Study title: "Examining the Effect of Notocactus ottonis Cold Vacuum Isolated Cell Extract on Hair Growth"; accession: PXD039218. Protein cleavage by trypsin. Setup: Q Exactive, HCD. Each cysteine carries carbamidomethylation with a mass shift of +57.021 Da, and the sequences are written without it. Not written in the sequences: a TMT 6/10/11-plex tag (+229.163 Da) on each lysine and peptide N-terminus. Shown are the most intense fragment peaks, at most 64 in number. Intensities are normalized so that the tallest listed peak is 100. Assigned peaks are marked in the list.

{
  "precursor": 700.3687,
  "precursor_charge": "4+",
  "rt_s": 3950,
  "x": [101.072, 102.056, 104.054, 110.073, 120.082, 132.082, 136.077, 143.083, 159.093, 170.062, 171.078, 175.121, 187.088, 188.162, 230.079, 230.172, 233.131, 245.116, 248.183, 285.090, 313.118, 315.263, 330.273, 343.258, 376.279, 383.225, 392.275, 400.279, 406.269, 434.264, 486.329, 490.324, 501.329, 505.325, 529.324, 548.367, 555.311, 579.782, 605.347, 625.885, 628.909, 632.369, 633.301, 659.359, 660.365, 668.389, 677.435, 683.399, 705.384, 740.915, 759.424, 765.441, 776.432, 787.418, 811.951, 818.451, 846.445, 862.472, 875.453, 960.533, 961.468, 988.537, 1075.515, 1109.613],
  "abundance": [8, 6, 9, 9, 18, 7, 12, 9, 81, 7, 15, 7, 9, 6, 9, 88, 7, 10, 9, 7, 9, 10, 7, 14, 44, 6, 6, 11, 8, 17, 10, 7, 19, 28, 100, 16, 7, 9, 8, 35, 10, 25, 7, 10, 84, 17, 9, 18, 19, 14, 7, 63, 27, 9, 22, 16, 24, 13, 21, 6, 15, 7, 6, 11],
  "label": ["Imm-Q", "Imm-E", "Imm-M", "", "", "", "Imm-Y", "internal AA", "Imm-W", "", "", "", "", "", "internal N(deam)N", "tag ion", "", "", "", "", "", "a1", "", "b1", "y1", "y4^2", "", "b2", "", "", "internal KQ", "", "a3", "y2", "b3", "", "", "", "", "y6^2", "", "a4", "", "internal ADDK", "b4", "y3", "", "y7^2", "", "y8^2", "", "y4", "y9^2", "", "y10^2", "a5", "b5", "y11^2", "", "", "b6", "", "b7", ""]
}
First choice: LGEMWN(deam)NTAADDKQPYEK [0.85]; LGEMWNN(deam)TAADDKQPYEK [0.15]
Theoretical neutral mass: 2797.4201 Da; Mass error: +9.1 ppm; Explained intensity: 73%; Source protein: High mobility group protein B1 (Hmgb1, P63158); Protein positions: 129-146; Precursor neutral mass: 2797.446 Da